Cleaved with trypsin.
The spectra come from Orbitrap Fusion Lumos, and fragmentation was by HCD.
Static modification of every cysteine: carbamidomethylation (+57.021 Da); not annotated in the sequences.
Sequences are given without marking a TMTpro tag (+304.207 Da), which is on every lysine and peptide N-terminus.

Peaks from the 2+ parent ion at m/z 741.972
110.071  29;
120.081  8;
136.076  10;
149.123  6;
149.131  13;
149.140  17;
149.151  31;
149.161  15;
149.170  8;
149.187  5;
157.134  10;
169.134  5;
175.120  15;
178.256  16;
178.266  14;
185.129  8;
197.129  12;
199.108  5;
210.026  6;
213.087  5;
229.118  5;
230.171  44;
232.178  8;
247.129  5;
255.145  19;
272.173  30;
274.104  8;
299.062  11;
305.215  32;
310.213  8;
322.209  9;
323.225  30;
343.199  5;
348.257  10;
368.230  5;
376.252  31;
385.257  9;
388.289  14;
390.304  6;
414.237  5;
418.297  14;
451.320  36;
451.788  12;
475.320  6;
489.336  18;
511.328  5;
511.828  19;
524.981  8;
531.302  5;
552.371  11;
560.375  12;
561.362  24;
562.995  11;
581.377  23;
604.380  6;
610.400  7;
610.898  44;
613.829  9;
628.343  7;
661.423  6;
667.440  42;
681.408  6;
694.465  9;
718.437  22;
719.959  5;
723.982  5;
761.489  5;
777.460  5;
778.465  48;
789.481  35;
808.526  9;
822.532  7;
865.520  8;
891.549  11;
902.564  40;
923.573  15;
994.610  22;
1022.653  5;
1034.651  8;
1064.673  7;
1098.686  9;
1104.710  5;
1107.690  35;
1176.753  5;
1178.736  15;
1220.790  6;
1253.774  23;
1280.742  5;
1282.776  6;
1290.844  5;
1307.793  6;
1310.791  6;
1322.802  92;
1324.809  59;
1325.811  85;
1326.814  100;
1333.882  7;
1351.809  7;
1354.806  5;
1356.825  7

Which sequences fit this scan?
ALATQLPVIPR
ID confidence: 0.99

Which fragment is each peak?
y1 175.120
y2 272.173
y3 385.257
y5 581.377
y6 694.465
y7 822.532
y8 923.573
y9 994.610
y10 1107.690
b1 376.252
b2 489.336
b3 560.375
b4 661.423
b5 789.481
b6 902.564
b8 1098.686
y2-NH3 255.145
y3-NH3 368.230
a1 348.257
a5 761.489
int LPV 310.213
int TQL 343.199
int LATQ 414.237
intact tag 305.215

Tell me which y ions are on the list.
y1, y2, y3, y5, y6, y7, y8, y9 and y10.